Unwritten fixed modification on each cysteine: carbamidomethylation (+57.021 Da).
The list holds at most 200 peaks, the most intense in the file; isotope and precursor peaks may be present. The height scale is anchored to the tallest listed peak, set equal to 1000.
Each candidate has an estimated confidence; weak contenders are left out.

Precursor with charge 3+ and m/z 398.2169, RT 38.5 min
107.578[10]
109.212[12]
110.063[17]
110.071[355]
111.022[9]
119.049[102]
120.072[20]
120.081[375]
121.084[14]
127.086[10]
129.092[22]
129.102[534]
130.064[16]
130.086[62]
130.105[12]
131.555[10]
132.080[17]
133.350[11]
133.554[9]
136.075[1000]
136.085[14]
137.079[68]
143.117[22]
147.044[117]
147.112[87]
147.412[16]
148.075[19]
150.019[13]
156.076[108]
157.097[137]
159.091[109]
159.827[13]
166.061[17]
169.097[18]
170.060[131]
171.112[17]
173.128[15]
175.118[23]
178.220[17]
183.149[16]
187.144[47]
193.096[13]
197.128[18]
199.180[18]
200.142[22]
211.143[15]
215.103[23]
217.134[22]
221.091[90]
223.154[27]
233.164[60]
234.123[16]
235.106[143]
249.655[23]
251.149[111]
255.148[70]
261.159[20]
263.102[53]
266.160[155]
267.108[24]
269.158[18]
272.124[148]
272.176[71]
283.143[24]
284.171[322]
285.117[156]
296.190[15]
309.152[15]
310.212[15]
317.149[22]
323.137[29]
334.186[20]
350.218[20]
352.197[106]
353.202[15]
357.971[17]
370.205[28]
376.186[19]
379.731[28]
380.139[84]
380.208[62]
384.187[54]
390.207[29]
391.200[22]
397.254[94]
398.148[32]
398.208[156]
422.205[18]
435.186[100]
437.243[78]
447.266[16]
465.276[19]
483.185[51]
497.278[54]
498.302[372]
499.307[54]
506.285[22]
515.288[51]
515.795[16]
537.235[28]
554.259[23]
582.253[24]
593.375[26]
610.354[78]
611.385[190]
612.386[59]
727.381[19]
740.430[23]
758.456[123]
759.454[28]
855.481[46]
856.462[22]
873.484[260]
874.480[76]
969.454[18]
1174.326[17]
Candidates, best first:
1) YGVDFLTLHK [0.99]
Explained intensity: 68%
Cleavage: one end was not made by the enzyme
Residues the ladder does not order: T7-L8
Fragment annotation: y1 = 147.112 | y2 = 284.171 | y4 = 498.302 | y4(2+) = 249.655 | y5 = 611.385 | y6 = 758.456 | y6(2+) = 379.731 | y7 = 873.484 | y7(2+) = 437.243 | y9(2+) = 515.288 | b2 = 221.091 | b4 = 435.186 | b5 = 582.253 | y1-H2O = 129.102 | y1-NH3 = 130.086 | y2-H2O = 266.160 | y5-H2O = 593.375 | y9-H2O(2+) = 506.285 | a2 = 193.096 | a5 = 554.259 | internal GV = 157.097 | internal VD = 215.103 | internal LH-CO = 223.154 | internal FL-CO = 233.164 | internal DF-CO = 235.106 | internal LH = 251.149 | internal FL = 261.159 | internal DF = 263.102 | internal GVD = 272.124 | internal TLH-H2O = 334.186 | internal TLH = 352.197 | internal DFL = 376.186 | internal LTLH = 465.276 | imm(H) = 110.071 | imm(F) = 120.081 | imm(Y) = 136.075 | imm(F) M+1 = 121.084 | y1-H2O M+1 = 130.105 | imm(Y) M+1 = 137.079 | internal TLH M+1 = 353.202 | y4 M+1 = 499.307 | y9(2+) M+1 = 515.795 | y5 M+1 = 612.386 | y6 M+1 = 759.454 | y7 M+1 = 874.480

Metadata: The sample: run type: standard; material: synthetic tryptic peptide pool. Instrument used: Orbitrap Fusion ETD. Fragmentation used: HCD. The sample consists of synthetic peptides.